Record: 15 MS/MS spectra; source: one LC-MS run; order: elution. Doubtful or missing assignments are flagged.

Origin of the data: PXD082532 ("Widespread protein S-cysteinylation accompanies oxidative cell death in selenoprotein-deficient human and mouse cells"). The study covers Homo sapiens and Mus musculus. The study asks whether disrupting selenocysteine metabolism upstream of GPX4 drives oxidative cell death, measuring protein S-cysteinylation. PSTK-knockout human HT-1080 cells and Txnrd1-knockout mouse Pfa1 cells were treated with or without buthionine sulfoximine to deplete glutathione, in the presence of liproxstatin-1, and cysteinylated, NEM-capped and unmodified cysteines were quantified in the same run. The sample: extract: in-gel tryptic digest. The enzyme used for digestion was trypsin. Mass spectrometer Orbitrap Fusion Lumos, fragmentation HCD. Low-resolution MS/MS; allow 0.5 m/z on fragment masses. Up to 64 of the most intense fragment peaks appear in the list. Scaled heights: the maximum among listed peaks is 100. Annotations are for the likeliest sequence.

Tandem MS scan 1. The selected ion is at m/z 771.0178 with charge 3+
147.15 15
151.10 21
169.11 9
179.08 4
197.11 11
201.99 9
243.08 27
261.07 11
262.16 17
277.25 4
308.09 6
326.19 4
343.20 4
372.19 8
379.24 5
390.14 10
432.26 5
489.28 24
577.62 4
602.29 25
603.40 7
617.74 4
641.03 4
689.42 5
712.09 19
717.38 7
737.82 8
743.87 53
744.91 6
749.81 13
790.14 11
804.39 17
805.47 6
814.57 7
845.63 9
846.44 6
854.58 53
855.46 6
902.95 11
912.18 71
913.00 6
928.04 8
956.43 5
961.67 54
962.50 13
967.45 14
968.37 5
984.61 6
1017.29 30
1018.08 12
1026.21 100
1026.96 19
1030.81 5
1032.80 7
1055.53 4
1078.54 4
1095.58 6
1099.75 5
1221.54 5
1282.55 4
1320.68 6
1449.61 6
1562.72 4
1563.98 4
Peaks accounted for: 147.15 is y(1); 262.16 is y(2); 432.26 is y(4); 489.28 is y(5); 602.29 is y(6); 717.38 is y(7); 804.39 is y(8); 967.45 is y(9); 1095.58 is y(10); 712.09 is y(13)^2; 790.14 is y(14)^2; 854.58 is y(15)^2; 961.67 is y(17)^2; 1026.21 is y(18)^2; 1099.75 is y(19)^2; 261.07 is b(2); 390.14 is b(3); 1078.54 is y(10)-NH3; 845.63 is y(15)-H2O^2; 243.08 is b(2)-H2O; 372.19 is b(3)-H2O; 902.95 is b(15)-H2O^2 or y(16)-H2O^2; 912.18 is y(16)^2 or b(15)^2; 603.40 is y(6) iso1; 805.47 is y(8) iso1
Ranking:
1. (ac)-AM(ox)EVDERPTEQYSDIGGLDK (confidence 75%)

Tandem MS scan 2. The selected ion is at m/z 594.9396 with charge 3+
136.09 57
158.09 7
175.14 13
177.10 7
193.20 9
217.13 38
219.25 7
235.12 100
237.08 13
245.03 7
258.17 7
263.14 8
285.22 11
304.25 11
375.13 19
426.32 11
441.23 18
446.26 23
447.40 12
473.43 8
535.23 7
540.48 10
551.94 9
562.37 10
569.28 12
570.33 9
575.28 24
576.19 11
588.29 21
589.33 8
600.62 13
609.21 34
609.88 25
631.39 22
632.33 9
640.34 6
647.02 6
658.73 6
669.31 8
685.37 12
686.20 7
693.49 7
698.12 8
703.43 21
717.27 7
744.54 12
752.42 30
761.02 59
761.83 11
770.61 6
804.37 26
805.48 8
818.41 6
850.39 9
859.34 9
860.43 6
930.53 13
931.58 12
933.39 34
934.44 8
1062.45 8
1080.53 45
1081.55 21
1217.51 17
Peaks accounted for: 175.14 is y(1); 304.25 is y(2); 375.13 is y(3); 446.26 is y(4); 575.28 is y(5); 804.37 is y(7); 933.39 is y(8); 1217.51 is y(10); 609.21 is y(10)^2; 658.73 is y(11)^2; 761.02 is y(13)^2; 263.14 is b(2); 850.39 is b(7); 669.31 is b(11)^2; 158.09 is y(1)-NH3; 245.03 is b(2)-H2O; 235.12 is a(2); 685.37 is b(6)-H2O or y(6)-H2O; 703.43 is y(6) or b(6); 1080.53 is y(9) or b(9); 136.09 is Imm-Y; 576.19 is y(5) iso1; 805.48 is y(7) iso1; 934.44 is y(8) iso1
Ranking:
1. (ac)-GYGFVHFETQEAAER (confidence 80%)

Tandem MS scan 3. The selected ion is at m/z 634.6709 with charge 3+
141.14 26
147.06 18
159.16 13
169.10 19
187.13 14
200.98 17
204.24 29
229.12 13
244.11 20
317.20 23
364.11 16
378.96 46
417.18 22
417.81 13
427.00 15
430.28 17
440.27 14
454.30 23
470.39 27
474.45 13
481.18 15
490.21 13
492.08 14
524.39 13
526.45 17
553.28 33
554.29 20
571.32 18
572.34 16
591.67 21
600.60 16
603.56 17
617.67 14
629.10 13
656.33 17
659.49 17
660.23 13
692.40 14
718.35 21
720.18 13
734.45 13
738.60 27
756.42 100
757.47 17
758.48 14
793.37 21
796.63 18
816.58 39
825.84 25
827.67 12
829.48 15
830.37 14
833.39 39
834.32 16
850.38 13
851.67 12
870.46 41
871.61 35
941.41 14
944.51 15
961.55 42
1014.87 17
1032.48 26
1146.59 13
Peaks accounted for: 147.06 is y(1); 204.24 is y(2); 317.20 is y(3); 159.16 is y(3)^2; 430.28 is y(4); 659.49 is y(6); 756.42 is y(7); 378.96 is y(7)^2; 870.46 is y(8); 470.39 is b(4); 571.32 is b(5); 718.35 is b(6); 833.39 is b(7); 417.18 is b(7)^2; 961.55 is b(8); 481.18 is b(8)^2; 1032.48 is b(9); 1146.59 is b(10); 850.38 is b(15)^2; 187.13 is y(2)-NH3; 553.28 is b(5)-H2O; 757.47 is y(7) iso1; 834.32 is b(7) iso1
Ranking:
1. (ac)-KEAVTFDQANPTQILGK (confidence 55%)

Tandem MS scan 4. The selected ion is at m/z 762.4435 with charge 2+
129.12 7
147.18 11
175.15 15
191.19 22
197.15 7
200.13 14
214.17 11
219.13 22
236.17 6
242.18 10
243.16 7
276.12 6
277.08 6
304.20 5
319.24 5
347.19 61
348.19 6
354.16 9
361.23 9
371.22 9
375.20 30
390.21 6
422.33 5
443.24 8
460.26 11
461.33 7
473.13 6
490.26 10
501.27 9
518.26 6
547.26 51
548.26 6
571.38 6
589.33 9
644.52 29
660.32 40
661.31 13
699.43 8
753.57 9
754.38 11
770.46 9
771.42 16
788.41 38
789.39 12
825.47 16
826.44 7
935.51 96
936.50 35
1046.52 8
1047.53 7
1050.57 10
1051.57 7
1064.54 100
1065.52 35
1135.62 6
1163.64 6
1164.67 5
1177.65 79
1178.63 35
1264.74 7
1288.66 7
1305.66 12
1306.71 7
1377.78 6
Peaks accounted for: 147.18 is y(1); 361.23 is y(3); 699.43 is y(7); 770.46 is y(8); 443.24 is b(3); 754.38 is b(6); 825.47 is b(7); 1050.57 is b(10); 1163.64 is b(11); 1264.74 is b(12); 1377.78 is b(13); 129.12 is y(1)-H2O; 242.18 is y(2)-H2O; 1135.62 is a(11); 753.57 is precursor-H2O^2; 826.44 is b(7) iso1; 1051.57 is b(10) iso1; 1164.67 is b(11) iso1
Ranking:
1. (ac)-REDLVVAPAGITLK (confidence 30%)

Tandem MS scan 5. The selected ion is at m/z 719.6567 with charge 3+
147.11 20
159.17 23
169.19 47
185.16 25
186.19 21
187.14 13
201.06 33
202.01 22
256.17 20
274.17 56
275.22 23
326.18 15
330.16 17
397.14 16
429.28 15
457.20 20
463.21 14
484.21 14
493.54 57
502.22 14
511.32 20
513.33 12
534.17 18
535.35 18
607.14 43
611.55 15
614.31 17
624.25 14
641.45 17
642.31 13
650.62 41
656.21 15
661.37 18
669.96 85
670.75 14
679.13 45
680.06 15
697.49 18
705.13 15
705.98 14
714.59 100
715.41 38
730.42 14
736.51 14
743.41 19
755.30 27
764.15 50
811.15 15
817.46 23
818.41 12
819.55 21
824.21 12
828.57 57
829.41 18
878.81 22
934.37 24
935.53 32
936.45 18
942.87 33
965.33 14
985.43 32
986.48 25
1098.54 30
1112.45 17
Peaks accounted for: 274.17 is y(3); 502.22 is y(4); 730.42 is y(6); 755.30 is b(6); 985.43 is b(8); 493.54 is b(8)^2; 1098.54 is b(9); 607.14 is b(10)^2; 650.62 is b(11)^2; 679.13 is b(12)^2; 714.59 is b(13)^2; 764.15 is b(14)^2; 828.57 is b(15)^2; 942.87 is b(16)^2; 159.17 is y(2)-H2O; 624.25 is b(5)-H2O; 641.45 is b(11)-H2O^2; 669.96 is b(12)-H2O^2; 819.55 is b(15)-H2O^2; 986.48 is b(8) iso1
Ranking:
1. (ac)-HPHDIIDDINSGAVEC(nem)PAS (confidence 45%)

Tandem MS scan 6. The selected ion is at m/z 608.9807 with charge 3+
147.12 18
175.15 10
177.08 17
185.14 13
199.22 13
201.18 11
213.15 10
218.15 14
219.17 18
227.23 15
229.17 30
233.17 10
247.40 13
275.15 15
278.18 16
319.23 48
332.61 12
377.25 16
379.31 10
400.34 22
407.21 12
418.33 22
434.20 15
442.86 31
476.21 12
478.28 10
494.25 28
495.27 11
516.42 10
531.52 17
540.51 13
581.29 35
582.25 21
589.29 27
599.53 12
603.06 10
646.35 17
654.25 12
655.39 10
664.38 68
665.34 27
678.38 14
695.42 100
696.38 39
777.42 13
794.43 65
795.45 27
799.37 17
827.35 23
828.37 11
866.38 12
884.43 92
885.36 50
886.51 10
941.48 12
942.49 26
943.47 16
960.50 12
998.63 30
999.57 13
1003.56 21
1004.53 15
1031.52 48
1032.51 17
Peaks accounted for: 147.12 is y(1); 218.15 is y(2); 319.23 is y(3); 418.33 is y(4); 695.42 is y(6); 794.43 is y(7); 941.48 is y(8); 998.63 is y(9); 213.15 is b(2); 407.21 is b(4); 494.25 is b(5); 664.38 is b(7); 827.35 is b(8); 884.43 is b(9); 442.86 is b(9)^2; 1031.52 is b(10); 516.42 is b(10)^2; 201.18 is y(2)-NH3; 678.38 is y(6)-NH3; 777.42 is y(7)-NH3; 476.21 is b(5)-H2O; 589.29 is b(6)-H2O; 646.35 is b(7)-H2O; 185.14 is a(2); 581.29 is y(5) or y(10)^2; 603.06 is precursor-H2O^3; 495.27 is b(5) iso1; 665.34 is b(7) iso1; 696.38 is y(6) iso1; 795.45 is y(7) iso1; 828.37 is b(8) iso1; 885.36 is b(9) iso1; 999.57 is y(9) iso1; 1032.51 is b(10) iso1
Ranking:
1. (ac)-VAGHSLGYGFVNYVTAK (confidence 85%)
Residues the ladder does not order: V1-A2, G3-H4, L6-G7, N12-Y13

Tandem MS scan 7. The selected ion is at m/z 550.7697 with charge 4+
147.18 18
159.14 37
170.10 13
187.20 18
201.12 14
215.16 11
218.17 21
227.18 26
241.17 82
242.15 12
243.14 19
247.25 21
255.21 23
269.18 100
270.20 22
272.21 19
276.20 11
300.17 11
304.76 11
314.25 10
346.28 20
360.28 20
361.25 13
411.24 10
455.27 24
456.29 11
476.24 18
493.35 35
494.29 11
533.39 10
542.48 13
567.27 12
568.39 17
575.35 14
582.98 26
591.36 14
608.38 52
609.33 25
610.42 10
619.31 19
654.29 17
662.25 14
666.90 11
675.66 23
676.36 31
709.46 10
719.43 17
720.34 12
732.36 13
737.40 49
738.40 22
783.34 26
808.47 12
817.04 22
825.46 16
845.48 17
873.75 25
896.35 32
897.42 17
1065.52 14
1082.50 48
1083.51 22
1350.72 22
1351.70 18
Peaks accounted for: 147.18 is y(1); 218.17 is y(2); 346.28 is y(3); 493.35 is y(4); 247.25 is y(4)^2; 608.38 is y(5); 304.76 is y(5)^2; 737.40 is y(6); 817.04 is y(14)^2; 873.75 is y(15)^2; 269.18 is b(2); 455.27 is b(3); 568.39 is b(4); 1350.72 is b(11); 732.36 is b(12)^2; 201.12 is y(2)-NH3; 591.36 is y(5)-NH3; 719.43 is y(6)-H2O; 666.90 is b(11)-H2O^2; 845.48 is b(14)-H2O^2; 241.17 is a(2); 582.98 is b(9)^2 or y(15)^3; 159.14 is Imm-W; 494.29 is y(4) iso1; 609.33 is y(5) iso1; 738.40 is y(6) iso1; 1351.70 is b(11) iso1
Ranking:
1. (+26)-IEWLESHQDADIEDFKAK (confidence 85%)
Residues the ladder does not order: I1-E2, E5-D11

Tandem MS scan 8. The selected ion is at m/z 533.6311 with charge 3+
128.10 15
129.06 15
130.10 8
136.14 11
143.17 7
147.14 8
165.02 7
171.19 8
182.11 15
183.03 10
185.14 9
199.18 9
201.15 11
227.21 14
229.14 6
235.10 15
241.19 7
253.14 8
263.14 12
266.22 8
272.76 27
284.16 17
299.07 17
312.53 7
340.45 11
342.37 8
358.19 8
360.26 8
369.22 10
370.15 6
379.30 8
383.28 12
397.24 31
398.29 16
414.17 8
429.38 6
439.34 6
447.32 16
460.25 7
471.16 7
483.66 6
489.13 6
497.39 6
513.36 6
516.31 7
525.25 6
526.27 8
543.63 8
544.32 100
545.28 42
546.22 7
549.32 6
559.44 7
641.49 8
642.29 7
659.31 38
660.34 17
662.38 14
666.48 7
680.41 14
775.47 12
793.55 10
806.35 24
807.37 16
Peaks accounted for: 147.14 is y(1); 360.26 is y(3); 447.32 is y(4); 544.32 is y(5); 272.76 is y(5)^2; 659.31 is y(6); 806.35 is y(7); 460.25 is y(8)^2; 284.16 is b(2); 199.18 is b(3)^2; 680.41 is b(6); 793.55 is b(7); 129.06 is y(1)-H2O; 229.14 is y(2)-NH3; 526.27 is y(5)-H2O; 266.22 is b(2)-H2O; 379.30 is b(3)-H2O; 662.38 is b(6)-H2O; 775.47 is b(7)-H2O; 128.10 is a(1); 369.22 is a(3); 397.24 is b(3) or b(7)^2; 545.28 is y(5) iso1; 660.34 is y(6) iso1; 807.37 is y(7) iso1
Ranking:
1. (ac)-LKIPEGLFDPSNVK (confidence 85%)
Residues the ladder does not order: L1-K2, P4-G6, N12-V13

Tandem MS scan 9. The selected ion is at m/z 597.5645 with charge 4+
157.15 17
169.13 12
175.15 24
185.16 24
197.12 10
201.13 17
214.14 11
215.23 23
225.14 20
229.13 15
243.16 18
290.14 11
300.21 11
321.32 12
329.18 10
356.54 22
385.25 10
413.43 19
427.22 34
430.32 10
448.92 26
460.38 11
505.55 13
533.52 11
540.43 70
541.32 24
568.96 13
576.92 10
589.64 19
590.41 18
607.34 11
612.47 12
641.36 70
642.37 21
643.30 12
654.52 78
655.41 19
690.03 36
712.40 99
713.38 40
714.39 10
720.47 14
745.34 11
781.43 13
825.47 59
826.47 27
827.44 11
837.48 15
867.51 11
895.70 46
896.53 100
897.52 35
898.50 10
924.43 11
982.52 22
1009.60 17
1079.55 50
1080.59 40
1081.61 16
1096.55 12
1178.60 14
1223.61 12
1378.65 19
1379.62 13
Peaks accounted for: 175.15 is y(1); 290.14 is y(2); 427.22 is y(3); 214.14 is y(3)^2; 641.36 is y(5); 321.32 is y(5)^2; 712.40 is y(6); 825.47 is y(7); 413.43 is y(7)^2; 896.53 is y(8); 448.92 is y(8)^2; 1009.60 is y(9); 505.55 is y(9)^2; 1080.59 is y(10); 895.70 is y(17)^2; 243.16 is b(2); 1079.55 is b(10); 1178.60 is b(11); 654.52 is b(12)^2; 1378.65 is b(13); 690.03 is b(13)^2; 924.43 is b(18)^2; 157.15 is y(1)-H2O; 225.14 is b(2)-H2O; 215.23 is a(2); 540.43 is y(4) or b(10)^2; 642.37 is y(5) iso1; 713.38 is y(6) iso1; 826.47 is y(7) iso1; 897.52 is y(8) iso1; 1081.61 is y(10) iso1; 1379.62 is b(13) iso1
Ranking:
1. (ac)-LSFAHPPSAEVEAIALATLHDR (confidence 65%)

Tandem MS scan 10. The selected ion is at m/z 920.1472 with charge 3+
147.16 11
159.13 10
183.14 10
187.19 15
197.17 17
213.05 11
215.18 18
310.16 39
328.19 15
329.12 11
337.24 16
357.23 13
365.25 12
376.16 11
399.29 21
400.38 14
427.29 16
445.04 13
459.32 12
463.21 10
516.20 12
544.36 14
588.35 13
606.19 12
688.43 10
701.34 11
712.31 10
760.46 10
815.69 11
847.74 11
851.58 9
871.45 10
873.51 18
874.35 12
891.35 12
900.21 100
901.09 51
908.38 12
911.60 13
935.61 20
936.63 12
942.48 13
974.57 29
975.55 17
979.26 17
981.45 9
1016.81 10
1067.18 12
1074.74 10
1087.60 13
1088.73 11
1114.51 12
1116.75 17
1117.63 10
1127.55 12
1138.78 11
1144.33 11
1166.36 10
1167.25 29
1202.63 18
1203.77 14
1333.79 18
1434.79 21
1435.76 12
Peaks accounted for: 147.16 is y(1); 459.32 is y(4); 588.35 is y(5); 873.51 is y(8); 974.57 is y(9); 1087.60 is y(10); 544.36 is y(10)^2; 1202.63 is y(11); 1333.79 is y(12); 1434.79 is y(13); 851.58 is y(16)^2; 215.18 is b(2); 328.19 is b(3); 427.29 is b(4); 871.45 is b(7); 942.48 is b(8); 712.31 is b(13)^2; 197.17 is b(2)-H2O; 310.16 is b(3)-H2O; 187.19 is a(2); 399.29 is a(4); 701.34 is y(6) or y(20)^3; 874.35 is y(8) iso1; 975.55 is y(9) iso1; 1088.73 is y(10) iso1; 1203.77 is y(11) iso1; 1435.76 is y(13) iso1
Ranking:
1. LTLVC(nem)ESAP(ox)GPITMDLTGDLEALKK as its M+2 isotope (confidence 60%)
2. LTLVC(nem)ESAPGPITM(ox)DLTGDLEALKK as its M+2 isotope (confidence 40%)

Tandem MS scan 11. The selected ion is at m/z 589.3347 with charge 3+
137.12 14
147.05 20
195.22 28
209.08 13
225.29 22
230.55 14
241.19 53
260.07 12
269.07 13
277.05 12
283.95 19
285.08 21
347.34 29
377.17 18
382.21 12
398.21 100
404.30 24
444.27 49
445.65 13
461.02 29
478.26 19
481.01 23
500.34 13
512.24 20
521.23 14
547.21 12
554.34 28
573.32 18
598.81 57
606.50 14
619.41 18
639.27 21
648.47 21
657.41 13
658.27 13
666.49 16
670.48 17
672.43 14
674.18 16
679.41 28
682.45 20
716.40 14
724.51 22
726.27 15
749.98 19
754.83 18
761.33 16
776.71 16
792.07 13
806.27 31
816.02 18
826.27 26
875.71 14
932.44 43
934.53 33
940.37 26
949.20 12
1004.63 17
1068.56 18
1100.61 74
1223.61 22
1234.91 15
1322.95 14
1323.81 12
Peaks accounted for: 147.05 is y(1); 260.07 is y(2); 347.34 is y(3); 444.27 is y(4); 672.43 is y(6); 932.44 is y(8); 1100.61 is y(10); 619.41 is y(11)^2; 806.27 is y(14)^2; 269.07 is b(2); 382.21 is b(3); 1223.61 is b(10); 241.19 is a(2)
Ranking:
1. (+26)-ELLFHPALFEVPSLK (confidence 90%)
Residues the ladder does not order: P6-A7, L8-F9

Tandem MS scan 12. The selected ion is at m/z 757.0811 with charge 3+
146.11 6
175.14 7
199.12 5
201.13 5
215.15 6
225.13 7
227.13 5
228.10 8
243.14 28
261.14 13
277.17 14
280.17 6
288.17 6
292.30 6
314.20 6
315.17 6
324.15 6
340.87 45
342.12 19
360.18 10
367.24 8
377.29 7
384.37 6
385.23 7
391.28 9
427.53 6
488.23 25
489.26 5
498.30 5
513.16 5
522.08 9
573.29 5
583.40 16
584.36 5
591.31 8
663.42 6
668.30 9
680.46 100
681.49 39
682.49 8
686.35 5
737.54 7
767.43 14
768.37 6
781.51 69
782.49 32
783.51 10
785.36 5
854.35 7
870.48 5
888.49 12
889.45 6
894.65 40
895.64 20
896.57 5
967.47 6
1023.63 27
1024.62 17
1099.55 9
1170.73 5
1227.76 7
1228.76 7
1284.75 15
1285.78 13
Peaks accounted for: 175.14 is y(1); 288.17 is y(2); 583.40 is y(5); 292.30 is y(5)^2; 680.46 is y(6); 340.87 is y(6)^2; 781.51 is y(7); 391.28 is y(7)^2; 894.65 is y(8); 1023.63 is y(9); 1170.73 is y(10); 1227.76 is y(11); 1284.75 is y(12); 261.14 is b(2); 360.18 is b(3); 488.23 is b(4); 686.35 is b(6); 785.36 is b(7); 522.08 is b(10)^2; 1099.55 is b(11); 663.42 is y(6)-NH3; 243.14 is b(2)-H2O; 668.30 is b(6)-H2O; 767.43 is b(7)-H2O; 854.35 is b(8)-H2O; 967.47 is b(9)-H2O; 146.11 is a(1); 489.26 is b(4) iso1; 584.36 is y(5) iso1; 681.49 is y(6) iso1; 782.49 is y(7) iso1; 895.64 is y(8) iso1; 1024.62 is y(9) iso1; 1285.78 is y(12) iso1
Ranking:
1. (+26)-M(ox)SVQPTVSLGGFEITPPVVLR (confidence 70%)

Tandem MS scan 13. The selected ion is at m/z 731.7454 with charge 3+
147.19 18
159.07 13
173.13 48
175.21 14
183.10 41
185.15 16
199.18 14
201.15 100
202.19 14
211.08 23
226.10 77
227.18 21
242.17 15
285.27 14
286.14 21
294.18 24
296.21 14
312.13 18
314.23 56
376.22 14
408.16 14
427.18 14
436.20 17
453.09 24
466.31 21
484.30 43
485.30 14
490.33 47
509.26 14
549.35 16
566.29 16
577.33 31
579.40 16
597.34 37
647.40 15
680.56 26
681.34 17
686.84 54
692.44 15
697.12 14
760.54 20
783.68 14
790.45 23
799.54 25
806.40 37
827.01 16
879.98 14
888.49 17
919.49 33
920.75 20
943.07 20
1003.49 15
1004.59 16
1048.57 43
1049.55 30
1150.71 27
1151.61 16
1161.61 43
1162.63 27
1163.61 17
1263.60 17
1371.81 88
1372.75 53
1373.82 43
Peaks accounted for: 147.19 is y(1); 294.18 is y(2); 490.33 is y(4); 577.33 is y(5); 692.44 is y(6); 806.40 is y(7); 1048.57 is y(9); 1161.61 is y(10); 1371.81 is y(12); 686.84 is y(12)^2; 201.15 is b(2); 314.23 is b(3); 427.18 is b(4); 484.30 is b(5); 597.34 is b(6); 376.22 is y(3)-NH3; 183.10 is b(2)-H2O; 296.21 is b(3)-H2O; 466.31 is b(5)-H2O; 579.40 is b(6)-H2O; 173.13 is a(2); 286.14 is a(3); 919.49 is y(8) or b(9); 485.30 is b(5) iso1; 1049.55 is y(9) iso1; 1162.63 is y(10) iso1; 1372.75 is y(12) iso1
Ranking:
1. (ac)-SAILGLPQPLLELNDSPVFK (confidence 85%)
Residues the ladder does not order: S1-A2, P7-Q8, P9-L10, E12-L13, P17-V18

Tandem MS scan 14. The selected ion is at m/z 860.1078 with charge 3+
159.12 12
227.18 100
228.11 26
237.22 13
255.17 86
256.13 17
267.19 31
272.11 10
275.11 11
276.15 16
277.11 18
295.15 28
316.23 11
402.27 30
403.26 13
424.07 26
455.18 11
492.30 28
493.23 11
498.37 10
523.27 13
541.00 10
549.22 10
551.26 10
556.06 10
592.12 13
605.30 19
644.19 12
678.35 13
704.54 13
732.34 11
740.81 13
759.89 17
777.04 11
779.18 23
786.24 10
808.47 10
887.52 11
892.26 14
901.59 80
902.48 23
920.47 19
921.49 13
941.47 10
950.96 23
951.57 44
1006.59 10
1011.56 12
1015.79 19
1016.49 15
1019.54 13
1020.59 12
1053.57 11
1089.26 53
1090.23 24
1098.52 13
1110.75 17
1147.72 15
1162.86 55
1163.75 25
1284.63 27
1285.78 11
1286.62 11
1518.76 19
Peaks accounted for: 276.15 is y(2); 492.30 is y(4); 605.30 is y(5); 704.54 is y(6); 920.47 is y(8); 1019.54 is y(9); 1284.63 is y(11); 1518.76 is y(13); 759.89 is y(13)^2; 901.59 is y(16)^2; 950.96 is y(17)^2; 1015.79 is y(18)^2; 1089.26 is y(19)^2; 1162.86 is y(20)^2; 808.47 is y(21)^3; 255.17 is b(2); 402.27 is b(3); 549.22 is b(4); 678.35 is b(5); 1006.59 is y(18)-H2O^2; 237.22 is b(2)-H2O; 227.18 is a(2); 1147.72 is y(10) or b(10); 493.23 is y(4) iso1; 921.49 is y(8) iso1; 1285.78 is y(11) iso1
Ranking:
1. (ac)-LVFFEVSPVSFHQVSEVLSEEK (confidence 80%)

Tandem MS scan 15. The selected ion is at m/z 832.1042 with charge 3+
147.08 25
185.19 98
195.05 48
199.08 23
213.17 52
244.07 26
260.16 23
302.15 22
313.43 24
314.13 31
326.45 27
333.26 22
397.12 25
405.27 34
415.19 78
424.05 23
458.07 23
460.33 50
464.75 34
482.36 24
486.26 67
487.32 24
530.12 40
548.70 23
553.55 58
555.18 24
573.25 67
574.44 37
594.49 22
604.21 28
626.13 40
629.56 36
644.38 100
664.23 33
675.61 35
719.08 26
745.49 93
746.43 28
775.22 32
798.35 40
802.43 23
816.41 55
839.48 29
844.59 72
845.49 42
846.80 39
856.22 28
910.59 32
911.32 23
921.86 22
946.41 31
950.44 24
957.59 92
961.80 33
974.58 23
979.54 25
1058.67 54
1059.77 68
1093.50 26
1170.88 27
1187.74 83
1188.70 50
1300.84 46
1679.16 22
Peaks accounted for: 147.08 is y(1); 260.16 is y(2); 460.33 is y(4); 745.49 is y(7); 844.59 is y(8); 957.59 is y(9); 1058.67 is y(10); 530.12 is y(10)^2; 1187.74 is y(11); 594.49 is y(11)^2; 1300.84 is y(12); 213.17 is b(2); 415.19 is b(4); 486.26 is b(5); 573.25 is b(6); 816.41 is b(9); 979.54 is b(10); 719.08 is b(15)^2; 397.12 is b(4)-H2O; 555.18 is b(6)-H2O; 798.35 is b(9)-H2O; 185.19 is a(2); 644.38 is y(6) or b(7); 961.80 is y(19)^2 or b(20)^2; 487.32 is b(5) iso1; 746.43 is y(7) iso1; 845.49 is y(8) iso1; 1188.70 is y(11) iso1
Ranking:
1. (ac)-AVSDASAGDYGSAIETLVTAISLIK (confidence 75%)